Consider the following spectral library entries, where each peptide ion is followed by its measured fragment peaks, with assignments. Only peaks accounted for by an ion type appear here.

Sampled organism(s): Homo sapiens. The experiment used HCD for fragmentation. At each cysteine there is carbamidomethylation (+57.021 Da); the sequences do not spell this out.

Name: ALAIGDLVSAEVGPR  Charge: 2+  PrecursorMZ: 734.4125
157.134	48	a2
175.119	4	y1
185.129	66	b2
242.150	7	int(AIG)
255.145	4	y2-NH3
256.166	62	b3
272.172	3	y2
286.140	15	int(IGD)
312.167	10	y3-NH3
329.193	11	y3
341.254	7	a4
357.177	10	int(AIGD)
369.250	5	b4
371.229	4	int(LVSA)
385.208	3	int(GDLV)
399.223	4	int(IGDL)
411.234	4	y4-NH3
428.261	16	y4
523.286	4	b6-H2O
541.297	8	b6
557.304	6	y5
628.342	13	y6
715.373	58	y7
814.441	45	y8
927.526	32	y9
1042.554	18	y10
1081.567	3	y11-H2O
1099.574	100	y11
1212.659	23	y12
1283.697	14	y13
Match confidence: confident, 99%